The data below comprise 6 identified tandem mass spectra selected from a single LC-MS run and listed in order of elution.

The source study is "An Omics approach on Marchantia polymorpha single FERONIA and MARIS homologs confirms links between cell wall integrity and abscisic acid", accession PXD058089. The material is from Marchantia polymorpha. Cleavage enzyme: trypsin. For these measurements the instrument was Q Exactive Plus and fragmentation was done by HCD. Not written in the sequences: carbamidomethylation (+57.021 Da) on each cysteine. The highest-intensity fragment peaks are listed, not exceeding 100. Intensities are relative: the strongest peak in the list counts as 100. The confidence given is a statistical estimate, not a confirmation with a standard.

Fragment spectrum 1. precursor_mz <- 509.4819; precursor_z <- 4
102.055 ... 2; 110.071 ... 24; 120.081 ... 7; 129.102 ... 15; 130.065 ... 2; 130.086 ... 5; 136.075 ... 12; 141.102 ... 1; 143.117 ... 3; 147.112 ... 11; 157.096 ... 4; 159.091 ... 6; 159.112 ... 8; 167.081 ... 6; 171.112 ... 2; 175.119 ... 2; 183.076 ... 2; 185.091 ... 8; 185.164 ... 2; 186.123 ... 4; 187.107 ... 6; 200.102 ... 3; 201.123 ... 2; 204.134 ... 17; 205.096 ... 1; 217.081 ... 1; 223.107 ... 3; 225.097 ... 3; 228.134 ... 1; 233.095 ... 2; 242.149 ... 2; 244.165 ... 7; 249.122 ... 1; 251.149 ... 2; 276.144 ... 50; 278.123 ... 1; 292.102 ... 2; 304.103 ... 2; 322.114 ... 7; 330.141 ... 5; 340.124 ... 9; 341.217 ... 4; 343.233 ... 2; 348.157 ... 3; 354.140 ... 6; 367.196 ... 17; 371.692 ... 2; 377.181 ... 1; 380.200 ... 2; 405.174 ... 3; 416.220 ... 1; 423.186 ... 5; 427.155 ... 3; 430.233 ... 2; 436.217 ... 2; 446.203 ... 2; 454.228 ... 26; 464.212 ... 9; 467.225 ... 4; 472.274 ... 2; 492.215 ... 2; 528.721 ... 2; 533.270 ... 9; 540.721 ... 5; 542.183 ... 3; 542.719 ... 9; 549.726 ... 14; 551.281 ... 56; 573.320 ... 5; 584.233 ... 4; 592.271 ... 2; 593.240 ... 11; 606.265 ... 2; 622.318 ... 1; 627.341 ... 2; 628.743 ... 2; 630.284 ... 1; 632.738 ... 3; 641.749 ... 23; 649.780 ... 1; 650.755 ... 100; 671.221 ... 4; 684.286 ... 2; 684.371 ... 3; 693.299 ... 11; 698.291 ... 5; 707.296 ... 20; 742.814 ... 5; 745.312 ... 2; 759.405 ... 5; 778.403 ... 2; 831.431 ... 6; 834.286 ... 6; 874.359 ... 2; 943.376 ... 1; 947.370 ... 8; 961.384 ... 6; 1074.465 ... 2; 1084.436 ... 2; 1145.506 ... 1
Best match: DSHSDEYLHTDLAPSYGK - high, 99%
Calculated monoisotopic mass: 2033.8967 Da
Residues whose order the peaks leave open: D1-H3
Peak labels: 102.055 [imm(E)], 110.071 [imm(H)], 129.102 [y1-H2O], 130.086 [y1-NH3], 136.075 [imm(Y)], 147.112 [y1], 157.096 [internal-PS-CO], 167.081 [internal-PS-H2O], 185.091 [internal-PS], 186.123 [y2-H2O], 187.107 [y2-NH3], 204.134 [y2], 217.081 [internal-TD], 225.097 [internal-SH], 251.149 [internal-LH], 276.144 [y5^2], 322.114 [b3-H2O], 340.124 [b3], 348.157 [internal-PSY], 354.140 [internal-HTD], 367.196 [y3], 405.174 [internal-PSYG], 427.155 [b4], 436.217 [y4-H2O], 454.228 [y4], 467.225 [internal-LHTD], 533.270 [y5-H2O], 542.183 [b5], 542.719 [b9^2], 551.281 [y5], 584.233 [b10-H2O^2], 593.240 [b10^2], 622.318 [y6], 641.749 [b11-H2O^2], 650.755 [b11^2], 671.221 [b6], 698.291 [b12-H2O^2], 707.296 [b12^2], 742.814 [b13^2], 834.286 [b7], 947.370 [b8], 1084.436 [b9]

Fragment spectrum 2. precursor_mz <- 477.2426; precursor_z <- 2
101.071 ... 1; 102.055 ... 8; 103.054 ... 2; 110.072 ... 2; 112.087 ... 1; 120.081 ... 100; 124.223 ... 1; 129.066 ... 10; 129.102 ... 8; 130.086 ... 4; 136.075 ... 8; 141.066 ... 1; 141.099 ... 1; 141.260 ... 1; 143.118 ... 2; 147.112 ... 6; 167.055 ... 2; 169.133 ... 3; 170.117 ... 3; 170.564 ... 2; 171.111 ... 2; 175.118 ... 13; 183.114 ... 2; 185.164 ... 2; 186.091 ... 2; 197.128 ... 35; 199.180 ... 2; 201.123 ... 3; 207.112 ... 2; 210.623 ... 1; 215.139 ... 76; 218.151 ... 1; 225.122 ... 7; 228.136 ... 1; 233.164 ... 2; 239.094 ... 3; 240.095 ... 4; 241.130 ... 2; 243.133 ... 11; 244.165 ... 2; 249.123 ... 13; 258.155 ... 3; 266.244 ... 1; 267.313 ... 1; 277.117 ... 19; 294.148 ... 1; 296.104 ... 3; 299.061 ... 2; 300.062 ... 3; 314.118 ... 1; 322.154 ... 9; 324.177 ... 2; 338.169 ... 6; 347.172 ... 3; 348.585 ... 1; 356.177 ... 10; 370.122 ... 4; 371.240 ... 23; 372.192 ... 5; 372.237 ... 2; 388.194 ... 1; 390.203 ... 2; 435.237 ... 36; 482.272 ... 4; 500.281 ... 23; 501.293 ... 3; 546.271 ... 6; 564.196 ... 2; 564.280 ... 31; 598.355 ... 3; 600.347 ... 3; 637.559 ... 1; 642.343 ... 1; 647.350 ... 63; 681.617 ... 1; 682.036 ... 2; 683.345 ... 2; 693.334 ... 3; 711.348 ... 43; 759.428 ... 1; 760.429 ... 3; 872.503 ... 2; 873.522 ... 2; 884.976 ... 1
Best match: EIFELM(+15.99)R - high, 99%
Calculated monoisotopic mass: 952.4688 Da
Residues whose order the peaks leave open: E1-I2
Peak labels: 102.055 [a1], 112.087 [imm(R-NH3)], 120.081 [imm(F)], 175.118 [y1], 215.139 [a2], 225.122 [b2-H2O], 243.133 [b2], 249.123 [internal-FE-CO], 258.155 [y2-CH4SO], 277.117 [internal-FE], 322.154 [y2], 324.177 [y5-CH4SO^2], 347.172 [y5-H2O^2], 356.177 [y5^2], 371.240 [y3-CH4SO], 372.192 [b3-H2O], 390.203 [b3], 435.237 [y3], 500.281 [y4-CH4SO], 546.271 [y4-H2O], 564.280 [y4], 647.350 [y5-CH4SO], 693.334 [y5-H2O], 711.348 [y5], 760.429 [y6-CH4SO]

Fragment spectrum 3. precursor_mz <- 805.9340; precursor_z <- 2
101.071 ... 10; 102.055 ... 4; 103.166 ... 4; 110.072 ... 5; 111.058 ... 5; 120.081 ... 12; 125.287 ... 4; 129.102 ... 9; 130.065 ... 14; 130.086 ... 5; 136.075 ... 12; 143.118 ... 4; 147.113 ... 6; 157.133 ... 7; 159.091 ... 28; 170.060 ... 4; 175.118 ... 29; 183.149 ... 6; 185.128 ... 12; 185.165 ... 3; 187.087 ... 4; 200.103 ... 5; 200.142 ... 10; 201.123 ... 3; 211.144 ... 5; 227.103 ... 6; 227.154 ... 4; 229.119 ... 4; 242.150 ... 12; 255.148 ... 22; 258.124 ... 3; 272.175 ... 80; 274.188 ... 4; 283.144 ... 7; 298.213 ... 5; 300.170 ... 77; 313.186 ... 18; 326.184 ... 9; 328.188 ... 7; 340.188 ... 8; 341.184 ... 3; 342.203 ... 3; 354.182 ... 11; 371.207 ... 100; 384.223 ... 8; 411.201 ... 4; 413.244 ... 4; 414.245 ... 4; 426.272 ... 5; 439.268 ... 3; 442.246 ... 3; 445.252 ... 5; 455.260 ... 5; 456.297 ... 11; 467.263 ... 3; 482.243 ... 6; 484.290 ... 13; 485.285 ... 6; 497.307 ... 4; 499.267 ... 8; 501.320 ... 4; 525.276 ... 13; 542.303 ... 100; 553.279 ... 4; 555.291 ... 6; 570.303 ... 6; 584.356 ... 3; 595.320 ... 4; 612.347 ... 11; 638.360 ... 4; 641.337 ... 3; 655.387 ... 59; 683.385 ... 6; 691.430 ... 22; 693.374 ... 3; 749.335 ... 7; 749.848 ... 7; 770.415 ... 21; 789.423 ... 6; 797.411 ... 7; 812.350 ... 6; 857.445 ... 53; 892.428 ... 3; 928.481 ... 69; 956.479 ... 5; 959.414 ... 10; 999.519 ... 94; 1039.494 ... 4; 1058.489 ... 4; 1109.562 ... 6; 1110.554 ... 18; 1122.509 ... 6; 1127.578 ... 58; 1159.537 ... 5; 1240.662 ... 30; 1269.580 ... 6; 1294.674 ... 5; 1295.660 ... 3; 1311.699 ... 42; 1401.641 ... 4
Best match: WLALQAASDIPGNVR - high, 99%
Calculated monoisotopic mass: 1609.8576 Da
Residues whose order the peaks leave open: W1-L2, G12-N13
Peak labels: 101.071 [imm(Q)], 157.133 [internal-LA-CO], 159.091 [imm(W)], 175.118 [y1], 183.149 [internal-IP-CO], 185.128 [internal-LA], 200.103 [internal-QA], 201.123 [internal-DI-CO], 211.144 [internal-IP], 229.119 [internal-DI], 242.150 [internal-LQ], 272.175 [a2], 274.188 [y2], 298.213 [internal-LAL], 300.170 [b2], 313.186 [internal-ALQ], 371.207 [b3], 384.223 [internal-ALQA], 426.272 [internal-LALQ], 445.252 [y4], 456.297 [a4], 484.290 [b4], 525.276 [y5-NH3], 542.303 [y5], 555.291 [y11-H2O^2], 584.356 [a5], 595.320 [b5-NH3], 612.347 [b5], 638.360 [y6-NH3], 655.387 [y6], 683.385 [b6], 770.415 [y7], 857.445 [y8], 928.481 [y9], 956.479 [b9], 999.519 [y10], 1109.562 [y11-H2O], 1110.554 [y11-NH3], 1127.578 [y11], 1240.662 [y12], 1294.674 [y13-NH3], 1311.699 [y13]

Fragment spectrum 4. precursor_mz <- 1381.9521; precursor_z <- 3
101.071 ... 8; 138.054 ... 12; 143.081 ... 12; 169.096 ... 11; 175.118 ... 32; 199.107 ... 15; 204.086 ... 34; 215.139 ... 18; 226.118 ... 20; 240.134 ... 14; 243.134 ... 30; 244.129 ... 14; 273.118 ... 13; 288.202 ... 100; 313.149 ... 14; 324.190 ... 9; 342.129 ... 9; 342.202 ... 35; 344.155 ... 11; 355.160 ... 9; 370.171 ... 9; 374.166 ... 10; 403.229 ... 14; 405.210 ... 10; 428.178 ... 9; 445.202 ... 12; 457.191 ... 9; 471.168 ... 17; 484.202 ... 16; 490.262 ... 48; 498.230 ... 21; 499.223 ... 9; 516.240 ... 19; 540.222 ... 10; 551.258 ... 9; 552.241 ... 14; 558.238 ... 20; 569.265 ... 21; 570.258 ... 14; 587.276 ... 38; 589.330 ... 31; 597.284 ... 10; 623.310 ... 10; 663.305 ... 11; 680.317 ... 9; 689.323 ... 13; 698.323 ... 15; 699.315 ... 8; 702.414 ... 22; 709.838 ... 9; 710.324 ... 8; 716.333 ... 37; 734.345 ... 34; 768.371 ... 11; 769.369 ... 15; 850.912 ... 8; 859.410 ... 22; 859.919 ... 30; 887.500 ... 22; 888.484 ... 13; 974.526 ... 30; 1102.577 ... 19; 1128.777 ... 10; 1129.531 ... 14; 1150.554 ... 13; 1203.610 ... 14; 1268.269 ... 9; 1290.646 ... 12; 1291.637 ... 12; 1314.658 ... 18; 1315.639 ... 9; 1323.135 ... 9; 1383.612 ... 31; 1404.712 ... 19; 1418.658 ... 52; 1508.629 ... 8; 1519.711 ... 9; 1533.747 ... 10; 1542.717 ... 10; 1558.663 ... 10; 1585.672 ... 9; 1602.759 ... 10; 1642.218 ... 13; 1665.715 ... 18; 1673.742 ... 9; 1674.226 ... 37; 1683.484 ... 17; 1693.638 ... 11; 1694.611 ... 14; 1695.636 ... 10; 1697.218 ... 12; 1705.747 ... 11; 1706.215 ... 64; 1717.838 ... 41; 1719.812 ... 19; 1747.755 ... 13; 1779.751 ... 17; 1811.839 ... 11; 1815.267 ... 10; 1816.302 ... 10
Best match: AATSGQAFPQAVFDHWEM(+15.99)M(+15.99)SSDPTDNSTQSGQIVSDIR - high, 98%
Calculated monoisotopic mass: 4142.8222 Da
Residues whose order the peaks leave open: S4-Q6, P9-D22, P23-T24, S27-T28, G31-Q32
Peak labels: 101.071 [imm(Q)], 143.081 [b2], 175.118 [y1], 199.107 [internal-PT], 226.118 [b3-H2O], 244.129 [b3], 273.118 [internal-SGQ], 288.202 [y2], 313.149 [b4-H2O], 344.155 [internal-SGQA], 370.171 [b5-H2O], 374.166 [internal-TSGQ], 403.229 [y3], 428.178 [internal-PTDN], 490.262 [y4], 498.230 [b6-H2O], 516.240 [b6], 569.265 [b7-H2O], 570.258 [b7-NH3], 587.276 [b7], 589.330 [y5], 702.414 [y6], 716.333 [b8-H2O], 734.345 [b8], 850.912 [y16-NH3^2], 859.410 [y16^2], 859.919 [y16^2 M+1], 887.500 [y8], 974.526 [y9], 1102.577 [y10], 1290.646 [y12], 1404.712 [y13], 1519.711 [y14], 1585.672 [b29^2], 1602.759 [y15-H2O], 1673.742 [y30-CH4SO^2], 1697.218 [y30-NH3^2], 1705.747 [y30^2], 1717.838 [y16]

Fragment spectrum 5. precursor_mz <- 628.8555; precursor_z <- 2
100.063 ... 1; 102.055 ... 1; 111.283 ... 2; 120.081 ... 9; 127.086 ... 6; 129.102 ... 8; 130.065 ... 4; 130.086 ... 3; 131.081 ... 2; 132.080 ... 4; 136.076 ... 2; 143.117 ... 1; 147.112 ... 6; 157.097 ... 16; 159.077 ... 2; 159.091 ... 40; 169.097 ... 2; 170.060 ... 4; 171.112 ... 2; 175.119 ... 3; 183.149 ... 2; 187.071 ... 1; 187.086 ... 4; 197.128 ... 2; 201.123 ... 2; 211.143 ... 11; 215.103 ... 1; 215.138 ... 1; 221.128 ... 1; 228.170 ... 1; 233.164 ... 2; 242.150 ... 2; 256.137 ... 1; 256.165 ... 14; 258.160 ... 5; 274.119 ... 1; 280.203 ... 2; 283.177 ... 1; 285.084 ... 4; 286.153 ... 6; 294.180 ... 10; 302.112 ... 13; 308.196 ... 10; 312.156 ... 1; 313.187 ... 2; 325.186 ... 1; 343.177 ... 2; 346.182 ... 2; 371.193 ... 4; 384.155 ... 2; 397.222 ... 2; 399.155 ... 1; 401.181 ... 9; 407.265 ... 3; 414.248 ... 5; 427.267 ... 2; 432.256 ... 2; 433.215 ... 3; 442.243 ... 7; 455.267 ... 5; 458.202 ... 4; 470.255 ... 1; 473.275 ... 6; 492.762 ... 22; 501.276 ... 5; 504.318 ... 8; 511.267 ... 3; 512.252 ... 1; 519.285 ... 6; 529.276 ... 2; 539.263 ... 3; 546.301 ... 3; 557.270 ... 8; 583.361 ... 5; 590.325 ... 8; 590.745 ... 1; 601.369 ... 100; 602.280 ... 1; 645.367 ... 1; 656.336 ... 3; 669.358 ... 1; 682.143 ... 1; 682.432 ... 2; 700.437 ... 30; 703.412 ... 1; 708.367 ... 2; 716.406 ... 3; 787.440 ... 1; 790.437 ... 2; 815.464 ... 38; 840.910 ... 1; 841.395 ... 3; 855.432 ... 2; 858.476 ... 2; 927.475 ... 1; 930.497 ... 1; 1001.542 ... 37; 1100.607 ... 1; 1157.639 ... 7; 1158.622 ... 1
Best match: VGVWDVPPIFK - high, 99%
Calculated monoisotopic mass: 1255.6965 Da
Residues whose order the peaks leave open: none
Peak labels: 120.081 [imm(F)], 129.102 [a2], 130.086 [y1-NH3], 147.112 [y1], 157.097 [b2], 159.091 [imm(W)], 183.149 [internal-PI-CO], 197.128 [internal-VP], 211.143 [internal-PI], 215.103 [internal-DV], 228.170 [a3], 256.165 [b3], 258.160 [internal-VW-CO], 274.119 [internal-WD-CO], 286.153 [internal-VW], 294.180 [y2], 302.112 [internal-WD], 308.196 [internal-PPI], 312.156 [internal-DVP], 343.177 [internal-GVW], 401.181 [internal-VWD], 407.265 [y3], 414.248 [a4], 442.243 [b4], 455.267 [internal-PPIF], 458.202 [internal-GVWD], 492.762 [y8-NH3^2], 501.276 [y8^2], 504.318 [y4], 529.276 [a5], 539.263 [b5-H2O], 557.270 [b5], 601.369 [y5], 656.336 [b6], 700.437 [y6], 815.464 [y7], 1001.542 [y8], 1100.607 [y9], 1157.639 [y10]
Probably mixed in: VAAAIADSDIVAAAVLSGNR [z=3] - 171.112 [b2], 175.119 [y1], 242.150 [b3], 313.187 [b4], 346.182 [y3], 433.215 [y4], 546.301 [y5], 645.367 [y6], 716.406 [y7], 787.440 [y8], 858.476 [y9], 927.475 [b10]

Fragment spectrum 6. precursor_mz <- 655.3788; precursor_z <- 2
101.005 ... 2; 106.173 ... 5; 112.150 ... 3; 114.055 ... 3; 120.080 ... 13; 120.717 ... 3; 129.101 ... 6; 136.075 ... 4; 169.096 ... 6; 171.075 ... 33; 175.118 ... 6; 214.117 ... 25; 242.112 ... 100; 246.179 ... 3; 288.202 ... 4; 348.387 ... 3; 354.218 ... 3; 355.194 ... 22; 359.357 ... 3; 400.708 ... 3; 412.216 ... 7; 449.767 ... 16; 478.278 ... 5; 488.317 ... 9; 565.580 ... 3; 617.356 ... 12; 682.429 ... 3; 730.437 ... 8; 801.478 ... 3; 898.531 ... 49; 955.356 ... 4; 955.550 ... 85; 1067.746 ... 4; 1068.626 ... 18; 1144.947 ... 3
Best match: (+42.01)-AGALGPALESLLR - high, 99%
Calculated monoisotopic mass: 1308.7402 Da
Residues whose order the peaks leave open: S10-L11
Peak labels: 114.055 [b1], 169.096 [internal-PA], 171.075 [b2], 175.118 [y1], 214.117 [a3], 242.112 [b3], 288.202 [y2], 355.194 [b4], 412.216 [b5], 449.767 [y8^2], 478.278 [y9^2], 488.317 [y4], 617.356 [y5], 730.437 [y6], 801.478 [y7], 898.531 [y8], 955.550 [y9], 1068.626 [y10]